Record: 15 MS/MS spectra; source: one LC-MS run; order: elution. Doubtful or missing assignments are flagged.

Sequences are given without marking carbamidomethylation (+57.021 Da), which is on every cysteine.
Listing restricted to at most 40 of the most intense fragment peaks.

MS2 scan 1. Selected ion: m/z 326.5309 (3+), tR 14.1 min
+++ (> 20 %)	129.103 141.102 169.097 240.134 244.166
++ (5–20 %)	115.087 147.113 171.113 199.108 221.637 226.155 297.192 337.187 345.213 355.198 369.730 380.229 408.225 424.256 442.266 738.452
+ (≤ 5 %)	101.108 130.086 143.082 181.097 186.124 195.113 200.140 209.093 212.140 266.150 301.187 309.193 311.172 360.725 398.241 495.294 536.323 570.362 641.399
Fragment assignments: y1 +K = 147.113 | y2 +P = 244.166 | y3 +T = 345.213 | y4 +P = 442.266 | y4++ = 221.637 | y5 +K = 570.362 | y6 +A = 641.399 | y7 +P = 738.452 | y7++ = 369.730 | b2 +PA = 169.097 | b3 +A = 240.134 | b4 +P = 337.187 | b5 +A = 408.225 | b6 +K = 536.323 | y1-H2O = 129.103 | y1-NH3 = 130.086 | y2-H2O = 226.155 | y4-H2O = 424.256 | y7-H2O++ = 360.725 | a2 = 141.102 | a3 = 212.140 | a4 = 309.193 | a5 = 380.229 | int AA-CO = 115.087 | int AA = 143.082 | int PT-CO = 171.113 | int PT-H2O = 181.097 | int PT = 199.108 | int AK = 200.140 | int PAK = 297.192 | int AAPA = 311.172 | int AKPT = 398.241 | int PAKPT = 495.294 | K immonium = 101.108
Ranking:
1) PAAPAKPTPK [fairly high]
Mods: none; Precursor error: +0.3 ppm; Explained intensity: 95%

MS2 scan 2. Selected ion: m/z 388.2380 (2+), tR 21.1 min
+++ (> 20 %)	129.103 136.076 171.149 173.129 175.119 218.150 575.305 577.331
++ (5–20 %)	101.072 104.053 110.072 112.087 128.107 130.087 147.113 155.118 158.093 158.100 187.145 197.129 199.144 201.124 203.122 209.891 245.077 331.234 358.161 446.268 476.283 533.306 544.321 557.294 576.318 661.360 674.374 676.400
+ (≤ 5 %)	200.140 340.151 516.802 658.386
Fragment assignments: y1 +R = 175.119 | y4 +STL = 476.283 | y5 +T = 577.331 | y6 +V = 676.400 | b2 +VV = 199.144 | y1-NH3 = 158.093 | y6-H2O = 658.386 | a2 = 171.149 | R-NH3 immonium = 112.087
Ranking:
1) VVTSTLR [medium]

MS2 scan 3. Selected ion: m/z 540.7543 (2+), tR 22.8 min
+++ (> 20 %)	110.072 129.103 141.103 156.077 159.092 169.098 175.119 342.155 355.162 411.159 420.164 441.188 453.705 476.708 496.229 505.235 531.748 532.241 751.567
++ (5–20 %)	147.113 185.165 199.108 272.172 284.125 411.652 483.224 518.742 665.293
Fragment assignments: none made
Ranking: no reliable match

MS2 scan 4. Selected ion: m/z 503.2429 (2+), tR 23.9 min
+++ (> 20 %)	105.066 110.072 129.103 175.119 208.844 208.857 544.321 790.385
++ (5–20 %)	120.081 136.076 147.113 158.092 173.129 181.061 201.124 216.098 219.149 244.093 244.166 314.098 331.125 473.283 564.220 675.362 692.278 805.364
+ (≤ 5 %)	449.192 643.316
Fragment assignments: y1 +R = 175.119 | y5 = 473.283 | y6 +A = 544.321 | y7 +M = 675.362 | y8 +D = 790.385 | b2 +SQ = 216.098 | b3 +D = 331.125 | y1-NH3 = 158.092 | b3-NH3 = 314.098
Ranking:
1) SQDMAGAGLR [fairly high]
Mods: none; Precursor error: +0.3 ppm; Explained intensity: 31%; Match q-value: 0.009

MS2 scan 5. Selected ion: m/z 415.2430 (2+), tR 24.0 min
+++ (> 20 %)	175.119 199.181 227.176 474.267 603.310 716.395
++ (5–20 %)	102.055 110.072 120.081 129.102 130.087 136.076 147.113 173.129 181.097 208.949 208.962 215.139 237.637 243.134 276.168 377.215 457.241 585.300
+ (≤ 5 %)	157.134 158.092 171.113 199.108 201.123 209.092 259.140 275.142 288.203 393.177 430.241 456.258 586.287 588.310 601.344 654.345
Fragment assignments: y1 +R = 175.119 | y2 +T = 276.168 | y3 +T = 377.215 | y4 +P = 474.267 | y4++ = 237.637 | y5 +E = 603.310 | y6 +L = 716.395 | b2 +LL = 227.176 | y1-NH3 = 158.092 | y2-NH3 = 259.140 | y4-H2O = 456.258 | y4-NH3 = 457.241 | y5-H2O = 585.300 | y5-NH3 = 586.287 | a2 = 199.181 | int PT-CO = 171.113 | int PT-H2O = 181.097 | int PT = 199.108 | int LE-CO = 215.139 | int LE = 243.134 | E immonium = 102.055
Ranking:
1) LLEPTTR [high]
Mods: none; Precursor error: +1.1 ppm; Explained intensity: 80%; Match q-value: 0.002

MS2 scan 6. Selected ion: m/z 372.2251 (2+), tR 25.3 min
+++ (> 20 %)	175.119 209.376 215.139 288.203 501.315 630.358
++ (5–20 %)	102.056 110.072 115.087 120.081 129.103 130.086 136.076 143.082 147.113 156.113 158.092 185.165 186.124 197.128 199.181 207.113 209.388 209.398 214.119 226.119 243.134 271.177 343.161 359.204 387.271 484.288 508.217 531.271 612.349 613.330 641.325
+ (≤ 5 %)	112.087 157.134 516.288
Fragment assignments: y1 +R = 175.119 | y2 +L = 288.203 | y3 +V = 387.271 | y5 +GG = 501.315 | y6 +E = 630.358 | b2 +IE = 243.134 | y1-NH3 = 158.092 | y2-NH3 = 271.177 | y5-NH3 = 484.288 | y6-H2O = 612.349 | y6-NH3 = 613.330 | a2 = 215.139 | int GGV = 214.119 | int EGGV = 343.161 | E immonium = 102.056 | R-NH3 immonium = 112.087
Ranking:
1) IEGGVLR [low]
2) LEGGVLR [low]
Mass alone cannot separate the I and L versions.

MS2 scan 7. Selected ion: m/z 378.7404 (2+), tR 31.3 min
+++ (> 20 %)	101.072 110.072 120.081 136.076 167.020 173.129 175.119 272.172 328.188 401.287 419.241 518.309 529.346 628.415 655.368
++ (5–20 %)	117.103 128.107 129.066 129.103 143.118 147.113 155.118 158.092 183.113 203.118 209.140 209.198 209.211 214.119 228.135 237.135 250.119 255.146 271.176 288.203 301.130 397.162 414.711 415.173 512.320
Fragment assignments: y1 +R = 175.119 | y2 +L = 288.203 | y3 +L = 401.287 | y4 +Q = 529.346 | y5 +V = 628.415 | b2 +GA = 129.066 | b3 +V = 228.135 | y1-NH3 = 158.092 | y2-NH3 = 271.176 | y4-NH3 = 512.320 | a2 = 101.072
Ranking:
1) GAVQLLR [fairly high]
Mods: none; Precursor error: +1.2 ppm; Explained intensity: 33%; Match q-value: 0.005

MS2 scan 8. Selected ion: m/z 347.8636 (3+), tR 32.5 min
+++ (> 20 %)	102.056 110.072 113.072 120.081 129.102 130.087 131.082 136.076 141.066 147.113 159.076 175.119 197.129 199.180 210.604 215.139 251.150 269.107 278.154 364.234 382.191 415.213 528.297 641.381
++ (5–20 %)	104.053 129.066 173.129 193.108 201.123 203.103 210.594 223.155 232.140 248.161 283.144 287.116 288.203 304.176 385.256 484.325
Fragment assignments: y1 +K = 147.113 | y2 +M = 278.154 | y3 +H = 415.213 | y4 +L = 528.297 | y5 +I = 641.381 | b2 +GT = 159.076 | y1-H2O = 129.102 | y1-NH3 = 130.087 | b2-H2O = 141.066 | a2 = 131.082 | int ILH = 364.234 | int LHM = 382.191 | E immonium = 102.056 | M immonium = 104.053 | H immonium = 110.072
Ranking:
1) GTEIILHMK [fairly high]
Mods: none; Precursor error: +0.1 ppm; Explained intensity: 46%; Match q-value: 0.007

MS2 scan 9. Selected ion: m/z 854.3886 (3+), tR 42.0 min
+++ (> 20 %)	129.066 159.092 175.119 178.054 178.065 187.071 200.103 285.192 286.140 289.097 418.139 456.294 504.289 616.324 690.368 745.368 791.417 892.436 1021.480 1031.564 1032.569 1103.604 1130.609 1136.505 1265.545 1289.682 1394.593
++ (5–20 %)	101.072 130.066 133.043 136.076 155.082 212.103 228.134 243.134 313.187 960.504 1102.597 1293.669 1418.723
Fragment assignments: y1 +R = 175.119 | y4 +PAL = 456.294 | y5 +C = 616.324 | y6 +E = 745.368 | y7 +F = 892.436 | y8 +E = 1021.480 | y9 +D = 1136.505 | y10 +E = 1265.545 | y11 +E = 1394.593 | a1 = 101.072 | int AGA = 200.103 | int AGAL = 313.187 | C(cam) immonium = 133.043
Ranking:
1) QQSEEPRAGALEEDEFECPALR [fairly high]
Mods: only the fixed ones; Precursor error: -2.4 ppm; Explained intensity: 38%; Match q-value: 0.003; Protein: Pacifastin domain-containing protein (BOX15_Mlig003398g1, A0A267F8N7); Protein positions: 163-184
Probable co-eluting peptide: DAVQYGLTDEVQQIK, charge 2, m/z 853.93; its peaks: b2 = 187.071 | b3 = 286.140 | y8 = 960.504 | y10 = 1130.609 | y11 = 1293.669

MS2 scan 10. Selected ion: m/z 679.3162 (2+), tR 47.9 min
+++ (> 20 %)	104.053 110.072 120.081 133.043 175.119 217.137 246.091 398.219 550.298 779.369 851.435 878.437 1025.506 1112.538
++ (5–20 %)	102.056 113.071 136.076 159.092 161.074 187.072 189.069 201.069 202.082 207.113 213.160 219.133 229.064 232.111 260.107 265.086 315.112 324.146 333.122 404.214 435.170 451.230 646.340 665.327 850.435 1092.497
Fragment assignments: none made
Ranking: unknown

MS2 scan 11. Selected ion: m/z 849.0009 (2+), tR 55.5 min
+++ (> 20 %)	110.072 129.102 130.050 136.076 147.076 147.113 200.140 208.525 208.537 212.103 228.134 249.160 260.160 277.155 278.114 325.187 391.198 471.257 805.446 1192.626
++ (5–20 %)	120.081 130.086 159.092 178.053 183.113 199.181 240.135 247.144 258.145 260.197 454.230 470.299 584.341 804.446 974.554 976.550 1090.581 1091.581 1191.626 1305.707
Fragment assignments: none made
Ranking: unknown

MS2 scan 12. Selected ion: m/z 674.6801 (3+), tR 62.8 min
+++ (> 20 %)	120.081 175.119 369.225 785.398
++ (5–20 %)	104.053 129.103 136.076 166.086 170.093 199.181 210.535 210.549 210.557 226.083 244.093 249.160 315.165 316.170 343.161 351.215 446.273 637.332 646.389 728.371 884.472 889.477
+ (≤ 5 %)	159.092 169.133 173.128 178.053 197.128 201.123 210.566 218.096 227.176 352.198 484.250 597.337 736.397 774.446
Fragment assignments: none made
Ranking: unassigned

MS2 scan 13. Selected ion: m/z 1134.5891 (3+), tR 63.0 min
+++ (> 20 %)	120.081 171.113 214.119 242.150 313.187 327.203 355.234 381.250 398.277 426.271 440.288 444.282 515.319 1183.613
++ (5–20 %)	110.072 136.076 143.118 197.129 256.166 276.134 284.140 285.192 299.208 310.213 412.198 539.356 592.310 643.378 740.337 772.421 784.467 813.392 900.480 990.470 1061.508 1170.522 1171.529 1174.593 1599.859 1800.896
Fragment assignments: none made
Ranking: unidentified

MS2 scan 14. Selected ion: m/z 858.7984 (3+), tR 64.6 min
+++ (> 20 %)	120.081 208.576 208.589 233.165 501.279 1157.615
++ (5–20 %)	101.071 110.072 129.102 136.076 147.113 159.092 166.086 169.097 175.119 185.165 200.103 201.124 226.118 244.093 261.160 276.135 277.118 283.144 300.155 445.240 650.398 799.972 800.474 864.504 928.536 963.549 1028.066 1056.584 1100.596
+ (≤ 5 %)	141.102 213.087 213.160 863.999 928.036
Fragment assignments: y1 +R = 175.119 | y11++ = 650.398 | y14++ +LAD = 799.972 | y15++ +Q = 863.999 | y16++ +Q = 928.036 | y17++ +A = 963.549 | y18++ +E = 1028.066 | y19++ +G = 1056.584 | y21++ +DS = 1157.615 | b2 +LF = 261.160 | a2 = 233.165 | int LAD = 300.155 | Q immonium = 101.071 | F immonium = 120.081 | y14++ isotope = 800.474 | y15++ isotope = 864.504
Ranking:
1) LFDSGEAQQLADLIVATRPFLNR [fairly high]
Mods: none; Precursor error: +5.1 ppm; Explained intensity: 45%; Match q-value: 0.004; Protein: PCI domain-containing protein (A0A1I8JIN2); Protein positions: 39-61

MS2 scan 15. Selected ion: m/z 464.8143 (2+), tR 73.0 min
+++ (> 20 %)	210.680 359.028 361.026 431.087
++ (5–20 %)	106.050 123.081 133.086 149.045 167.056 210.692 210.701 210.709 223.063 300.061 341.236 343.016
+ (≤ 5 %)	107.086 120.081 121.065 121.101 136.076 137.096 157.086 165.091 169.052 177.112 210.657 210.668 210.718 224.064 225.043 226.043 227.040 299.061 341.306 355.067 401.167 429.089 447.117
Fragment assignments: none made
Ranking: no peptide assigned

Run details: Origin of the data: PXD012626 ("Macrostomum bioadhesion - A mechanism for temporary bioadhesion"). Sample species: Macrostomum lignano. The sample: strain: DV1; material: tail tissue; extract: deglycosylated. Cleaved with trypsin. The instrument was Q Exactive, and the fragmentation method was HCD.